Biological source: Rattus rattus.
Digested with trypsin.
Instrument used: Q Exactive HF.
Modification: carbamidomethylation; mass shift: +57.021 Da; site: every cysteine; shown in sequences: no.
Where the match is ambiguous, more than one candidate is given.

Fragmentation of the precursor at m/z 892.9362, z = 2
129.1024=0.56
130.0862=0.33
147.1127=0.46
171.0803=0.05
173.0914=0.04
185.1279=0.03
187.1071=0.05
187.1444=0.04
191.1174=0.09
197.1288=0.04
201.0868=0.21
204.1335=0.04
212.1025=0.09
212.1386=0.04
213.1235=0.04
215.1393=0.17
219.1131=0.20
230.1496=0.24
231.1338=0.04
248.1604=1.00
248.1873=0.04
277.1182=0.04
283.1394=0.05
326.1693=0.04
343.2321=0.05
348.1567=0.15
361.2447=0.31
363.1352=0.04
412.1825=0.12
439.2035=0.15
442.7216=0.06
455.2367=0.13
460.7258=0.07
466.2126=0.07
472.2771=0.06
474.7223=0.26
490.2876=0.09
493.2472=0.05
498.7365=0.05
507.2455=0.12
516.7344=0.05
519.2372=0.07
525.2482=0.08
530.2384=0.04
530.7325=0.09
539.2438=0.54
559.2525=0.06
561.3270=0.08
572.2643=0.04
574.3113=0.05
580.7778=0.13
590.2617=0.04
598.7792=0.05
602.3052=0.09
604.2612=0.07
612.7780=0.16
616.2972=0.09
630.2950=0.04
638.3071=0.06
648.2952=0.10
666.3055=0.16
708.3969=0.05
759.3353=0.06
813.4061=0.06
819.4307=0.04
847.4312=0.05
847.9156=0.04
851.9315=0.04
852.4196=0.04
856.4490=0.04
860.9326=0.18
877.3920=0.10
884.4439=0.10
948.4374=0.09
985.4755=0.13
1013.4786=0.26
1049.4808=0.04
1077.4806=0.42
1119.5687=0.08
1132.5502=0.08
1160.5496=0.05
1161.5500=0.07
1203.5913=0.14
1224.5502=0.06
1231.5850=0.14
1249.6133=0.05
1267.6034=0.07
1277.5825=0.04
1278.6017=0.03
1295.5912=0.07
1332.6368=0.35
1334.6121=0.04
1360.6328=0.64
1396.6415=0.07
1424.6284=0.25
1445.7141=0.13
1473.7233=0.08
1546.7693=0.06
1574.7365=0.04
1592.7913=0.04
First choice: M[+15.9949]SQRFPNAEFAEITK
Posterior probability: 99%
PTMs: oxidation on M1; Molecular formula: C78H121N21O25S; Calculated mass: 1783.8563 Da; Mass error: +0.9 ppm; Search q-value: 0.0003; From protein: Albumin (Alb, P02770); Residues: 243-257; Observed mass: 1783.858 Da; Residues whose order the peaks leave open: M1-Q3, P6-N7
Fragment ions:
y2 248.1604
b12-CH4SO 1360.6328
y1-H2O 129.1024
b9^2 539.2438
y1 147.1127
b9 1077.4806
y1-NH3 130.0862
y3 361.2447
b9-CH4SO 1013.4786
b8^2 474.7223
b12 1424.6284
y2-H2O 230.1496
internal AE 201.0868
internal FA 219.1131
precursor-CH4SO^2 860.9326
internal IT 215.1393
b5 666.3055
b10^2 612.7780
internal AEF 348.1567
b7^2 439.2035
b11-CH4SO 1231.5850
b4-CH4SO 455.2367
internal PNAE 412.1825
b8-CH4SO 884.4439
b11^2 648.2952
b7 877.3920
internal FA-CO 191.1174
b8 948.4374
internal PN 212.1025
y4 490.2876
b9-NH3^2 530.7325
b5-CH4SO 602.3052
b13-CH4SO 1473.7233
y10 1119.5687
y5 561.3270
b8-NH3^2 466.2126
a12 1396.6415
b4 519.2372
b10-NH3^2 604.2612
b10-CH4SO iso1 1161.5500
b11 1295.5912
a5 638.3071
b10 1224.5502
b7-CH4SO 813.4061
y4-H2O 472.2771
internal PNAEF 559.2525
b10-CH4SO 1160.5496
internal PNA 283.1394
y6 708.3969
y3-H2O 343.2321
y11-NH3 1249.6133
internal AE-CO 173.0914
internal EF 277.1182
internal IT-H2O 197.1288
y2-NH3 231.1338
internal IT-CO 187.1444
b11-H2O 1277.5825
b3 363.1352
a9 1049.4808
b9-H2O^2 530.2384